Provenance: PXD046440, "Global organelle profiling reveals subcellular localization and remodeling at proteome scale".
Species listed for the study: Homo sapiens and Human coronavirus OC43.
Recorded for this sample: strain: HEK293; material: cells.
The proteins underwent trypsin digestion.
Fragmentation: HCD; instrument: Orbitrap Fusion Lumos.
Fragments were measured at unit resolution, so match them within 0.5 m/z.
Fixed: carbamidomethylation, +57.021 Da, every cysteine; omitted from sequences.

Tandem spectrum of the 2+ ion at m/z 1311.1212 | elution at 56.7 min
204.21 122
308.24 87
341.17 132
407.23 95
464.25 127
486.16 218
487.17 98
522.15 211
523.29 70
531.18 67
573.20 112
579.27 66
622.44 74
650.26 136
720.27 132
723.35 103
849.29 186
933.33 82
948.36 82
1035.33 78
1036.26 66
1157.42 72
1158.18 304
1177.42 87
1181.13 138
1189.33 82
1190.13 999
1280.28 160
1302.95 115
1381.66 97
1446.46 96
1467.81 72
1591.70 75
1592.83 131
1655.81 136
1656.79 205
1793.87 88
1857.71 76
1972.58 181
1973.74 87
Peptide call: WGPPLVDGGSPISCYSVEM[Oxidation]SPIEK (0.99)
Mods: oxidation on M19 | Chemical formula: C116H177N27O38S2 | Calculated mass: 2620.2189 Da | Bond coverage: 9 of 23 | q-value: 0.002 | Organism: Homo sapiens | Neutral mass: 2620.228 Da
Fragment annotation:
* 341.17 = b(3)
* 486.16 = y(4)
* 573.20 = y(5)
* 622.44 = a(6)
* 650.26 = b(6)
* 720.27 = y(6)
* 723.35 = y(12)^2+
* 849.29 = y(7)
* 948.36 = y(8) or b(10)-18
* 1035.33 = y(9)
* 1189.33 = y(22)^2+
* 1302.95 = prec-17^2+
* 1655.81 = y(14) or b(16)-18